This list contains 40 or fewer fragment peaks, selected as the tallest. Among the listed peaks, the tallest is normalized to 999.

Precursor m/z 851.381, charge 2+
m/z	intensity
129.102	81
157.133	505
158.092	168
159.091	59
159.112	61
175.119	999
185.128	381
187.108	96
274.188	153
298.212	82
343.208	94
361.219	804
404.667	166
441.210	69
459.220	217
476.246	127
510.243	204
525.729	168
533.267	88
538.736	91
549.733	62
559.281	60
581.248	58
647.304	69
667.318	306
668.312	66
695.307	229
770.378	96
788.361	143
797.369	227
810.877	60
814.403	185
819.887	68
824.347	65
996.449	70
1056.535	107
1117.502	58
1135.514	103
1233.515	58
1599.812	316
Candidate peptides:
- AILMDLEPGTM[Oxidation]DSVR with a calcium ion in place of two protons (+37.947 Da) (unlocalised) - 0.85
Source protein: Tubulin beta-1/beta-2 chain (TUBB1, P04690) | Protein positions: 63-77 | Protein's organism: Chlamydomonas reinhardtii | Observed mass: 1700.747 Da
Peak labels: {"175.119": "y1", "274.188": "y2", "361.219": "y3", "476.246": "y4", "185.128": "b2", "298.212": "b3", "695.307": "b6", "824.347": "b7", "158.092": "y1-NH3", "343.208": "y3-H2O", "459.220": "y4-NH3", "559.281": "y5-CH4SO", "814.403": "y8-CH4SO", "1056.535": "y10-CH4SO", "157.133": "a2", "667.318": "a6", "159.112": "int(SV-CO)", "187.108": "int(SV)"}

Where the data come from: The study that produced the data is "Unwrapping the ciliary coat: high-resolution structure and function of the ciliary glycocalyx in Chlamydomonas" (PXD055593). The analysed material came from Chlamydomonas reinhardtii. Recorded for this sample: strain: M32; genotype: wild type; material: isolated cilia. The digestion used trypsin. Fragmentation by HCD; spectra measured on Q Exactive HF.